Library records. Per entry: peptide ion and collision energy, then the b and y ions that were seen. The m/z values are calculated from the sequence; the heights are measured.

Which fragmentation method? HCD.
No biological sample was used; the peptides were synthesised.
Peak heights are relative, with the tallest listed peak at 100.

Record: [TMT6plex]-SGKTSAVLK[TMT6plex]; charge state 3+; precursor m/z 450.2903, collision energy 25
245.184(3.3) (y2^2), 251.663(2.2) (b3^2), 294.718(5.6) (y3^2), 302.187(3.3) (b4^2), 345.703(6.7) (b5^2),
376.276(61.1) (y1), 381.221(15.6) (b6^2), 430.756(15.6) (b7^2), 487.298(4.4) (b8^2), 489.360(100.0) (y2),
502.319(23.3) (b3), 588.428(46.7) (y3), 603.366(10.0) (b4), 659.465(32.2) (y4), 690.398(8.9) (b5),
746.497(7.8) (y5), 761.435(16.7) (b6), 860.504(4.4) (b7)

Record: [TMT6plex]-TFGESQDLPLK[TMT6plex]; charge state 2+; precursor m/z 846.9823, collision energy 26
331.218(18.0) (b1), 376.276(32.0) (y1), 478.286(14.0) (b2), 489.360(3.0) (y2), 535.308(6.0) (b3),
586.413(79.0) (y3), 664.350(23.0) (b4), 681.877(2.0) (y10^2), 699.497(89.0) (y4), 751.382(9.0) (b5),
814.524(12.0) (y5), 879.441(9.0) (b6), 942.582(5.0) (y6), 994.468(100.0) (b7), 1029.614(18.0) (y7),
1107.552(47.0) (b8), 1158.657(4.0) (y8), 1204.605(3.0) (b9), 1215.678(13.0) (y9), 1317.689(14.0) (b10),
1362.747(13.0) (y10)

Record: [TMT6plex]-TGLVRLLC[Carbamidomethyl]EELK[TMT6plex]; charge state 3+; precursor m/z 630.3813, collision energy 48
331.218(17.0) (b1), 376.276(85.0) (y1), 378.750(25.0) (b5^2), 388.239(33.0) (b2), 435.292(4.0) (b6^2),
489.360(40.0) (y2), 491.834(3.0) (b7^2), 501.323(100.0) (b3), 571.849(4.0) (b8^2), 600.392(40.0) (b4),
618.402(24.0) (y3), 636.371(8.0) (b9^2), 645.376(2.0) (y8^2), 700.892(13.0) (b10^2), 747.445(14.0) (y4),
756.493(2.0) (b5), 757.434(3.0) (b11^2), 779.963(4.0) (y11^2), 907.476(16.0) (y5), 1020.560(6.0) (y6),
1133.644(4.0) (y7), 1400.777(3.0) (b10)

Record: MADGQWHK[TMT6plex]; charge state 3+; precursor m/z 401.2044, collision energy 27
203.085(6.0) (b2), 257.171(10.0) (y2^2), 350.211(15.0) (y3^2), 376.276(27.0) (y1), 414.240(2.0) (y4^2),
442.751(36.0) (y5^2), 500.264(58.0) (y6^2), 513.335(34.0) (y2), 535.783(100.0) (y7^2), 699.414(10.0) (y3)

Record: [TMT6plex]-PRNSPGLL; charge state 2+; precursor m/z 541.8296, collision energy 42
132.102(36.0) (y1), 245.186(22.0) (y2), 302.207(3.0) (y3), 342.703(35.0) (b4^2), 391.230(12.0) (b5^2),
399.260(21.0) (y4), 419.740(100.0) (b6^2), 476.282(25.0) (b7^2), 483.324(5.0) (b2), 486.292(7.0) (y5),
597.367(8.0) (b3), 684.399(12.0) (b4), 756.436(3.0) (y7), 781.452(4.0) (b5), 838.473(63.0) (b6),
951.557(6.0) (b7)

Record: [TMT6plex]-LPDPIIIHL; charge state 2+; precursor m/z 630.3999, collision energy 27
269.161(100.0) (y2), 343.254(19.0) (b1), 382.245(29.0) (y3), 495.329(7.0) (y4), 555.334(76.0) (b3),
564.853(70.0) (b8^2), 652.387(4.0) (b4), 705.466(39.0) (y6), 765.471(24.0) (b5), 878.555(48.0) (b6),
917.545(10.0) (y8), 991.639(77.0) (b7)

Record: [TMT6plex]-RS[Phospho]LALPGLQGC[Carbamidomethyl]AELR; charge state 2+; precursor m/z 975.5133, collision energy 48
175.119(100.0) (y1), 288.203(82.0) (y2), 386.271(44.0) (b1), 417.246(7.0) (y3), 488.283(10.0) (y4),
502.778(3.0) (b7^2), 648.313(4.0) (y5), 705.335(10.0) (y6), 833.393(4.0) (y7), 1003.499(4.0) (y9),
1100.552(19.0) (y10), 1284.673(4.0) (y12)

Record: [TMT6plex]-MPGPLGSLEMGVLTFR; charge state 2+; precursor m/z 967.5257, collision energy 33
175.119(9.0) (y1), 322.187(2.0) (y2), 361.211(100.0) (b1), 423.235(2.0) (y3), 458.263(3.0) (b2),
515.285(6.0) (b3), 536.319(4.0) (y4), 692.409(6.0) (y6), 710.387(6.0) (y13^2), 725.422(4.0) (b5),
738.898(2.0) (y14^2), 782.443(3.0) (b6), 787.424(50.0) (y15^2), 823.449(13.0) (y7), 869.475(2.0) (b7),
952.492(6.0) (y8), 982.559(3.0) (b8), 1065.576(4.0) (y9), 1111.602(5.0) (b9), 1152.608(4.0) (y10),
1209.630(12.0) (y11), 1242.642(2.0) (b10), 1299.664(2.0) (b11), 1398.732(3.0) (b12), 1419.766(4.0) (y13),
1476.788(4.0) (y14), 1511.816(2.0) (b13), 1573.841(41.0) (y15)

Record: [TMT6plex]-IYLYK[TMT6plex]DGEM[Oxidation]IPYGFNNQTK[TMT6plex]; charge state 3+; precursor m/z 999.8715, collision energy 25
627.879(50.0) (b6^2), 649.341(50.0) (y9^2), 794.428(25.0) (b9^2), 850.970(100.0) (b10^2), 1297.674(75.0) (y9)

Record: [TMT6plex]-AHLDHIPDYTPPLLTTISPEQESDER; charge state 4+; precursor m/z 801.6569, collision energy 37
175.119(24.0) (y1), 301.207(5.0) (b1), 304.162(67.0) (y2), 333.692(4.0) (b4^2), 402.222(75.0) (b5^2),
419.188(4.0) (y3), 438.266(6.0) (b2), 458.764(26.0) (b6^2), 464.909(5.0) (b10^3), 495.212(19.0) (y8^2),
497.259(12.0) (b11^3), 506.221(14.0) (y4), 507.290(2.0) (b7^2), 538.728(6.0) (y9^2), 551.350(8.0) (b3),
564.804(18.0) (b8^2), 635.263(9.0) (y5), 646.335(17.0) (b9^2), 666.377(45.0) (b4), 696.859(53.0) (b10^2),
745.385(18.0) (b11^2), 763.322(24.0) (y6), 771.421(2.0) (b19^3), 793.912(8.0) (b12^2), 803.436(46.0) (b5),
850.454(42.0) (b13^2), 892.364(15.0) (y7), 906.455(3.0) (y16^2), 906.996(7.0) (b14^2), 916.520(80.0) (b6),
989.417(100.0) (y8), 1076.449(97.0) (y9), 1128.600(8.0) (b8), 1189.533(26.0) (y10), 1290.581(12.0) (y11),
1349.700(3.0) (b22^2), 1391.629(9.0) (y12), 1392.711(21.0) (b10)

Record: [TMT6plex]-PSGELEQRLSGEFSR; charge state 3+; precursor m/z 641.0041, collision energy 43
175.119(100.0) (y1), 262.151(15.0) (y2), 327.223(1.0) (b1), 409.219(42.0) (y3), 414.255(15.0) (b2),
471.276(23.0) (b3), 476.254(3.0) (y8^2), 538.262(5.0) (y4), 540.283(28.0) (y9^2), 563.806(5.0) (b8^2),
595.283(20.0) (y5), 600.319(89.0) (b4), 620.348(4.0) (b9^2), 661.347(7.0) (y11^2), 682.315(39.0) (y6),
692.375(6.0) (b11^2), 713.403(30.0) (b5), 754.379(3.0) (y13^2), 756.896(12.0) (b12^2), 795.400(26.0) (y7),
842.446(21.0) (b6), 873.947(7.0) (b14^2), 970.504(4.0) (b7), 1126.605(3.0) (b8)

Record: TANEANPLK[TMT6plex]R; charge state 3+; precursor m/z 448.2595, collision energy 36
173.092(21.0) (b2), 175.119(56.0) (y1), 266.692(1.0) (y2^2), 287.135(2.0) (b3), 323.234(2.0) (y3^2),
371.760(32.0) (y4^2), 428.782(20.0) (y5^2), 464.301(69.0) (y6^2), 528.822(34.0) (y7^2), 532.377(2.0) (y2),
584.830(12.0) (b9^2), 585.843(100.0) (y8^2), 621.362(25.0) (y9^2), 742.514(14.0) (y4), 927.594(12.0) (y6)

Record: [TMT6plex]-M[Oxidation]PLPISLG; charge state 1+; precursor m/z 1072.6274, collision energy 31
276.155(7.0) (y3), 377.206(98.0) (b1), 389.239(2.0) (y4), 474.258(14.0) (b2), 486.292(67.0) (y5),
587.342(100.0) (b3), 599.376(5.0) (y6), 684.395(3.0) (b4), 696.429(37.0) (y7), 797.479(21.0) (b5),
884.511(16.0) (b6), 997.595(9.0) (b7)

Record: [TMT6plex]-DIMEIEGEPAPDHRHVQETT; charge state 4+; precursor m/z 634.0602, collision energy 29
120.066(3.0) (y1), 221.113(2.0) (y2), 345.197(7.0) (b1), 435.725(3.0) (y7^2), 458.281(27.0) (b2),
463.229(3.0) (y12^3), 478.214(4.0) (y4), 504.254(6.0) (y8^2), 577.283(1.0) (y5), 589.322(35.0) (b3),
610.294(29.0) (y10^2), 645.813(5.0) (y11^2), 694.339(67.0) (y12^2), 714.342(2.0) (y6), 718.364(100.0) (b4),
758.861(2.0) (y13^2), 787.371(38.0) (y14^2), 831.448(23.0) (b5), 851.893(19.0) (y15^2), 870.443(3.0) (y7),
908.435(4.0) (y16^2), 910.446(1.0) (b14^2), 960.491(4.0) (b6), 972.956(1.0) (y17^2), 1007.502(7.0) (y8),
1017.512(4.0) (b7), 1146.555(1.0) (b8), 1219.581(7.0) (y10), 1387.671(2.0) (y12)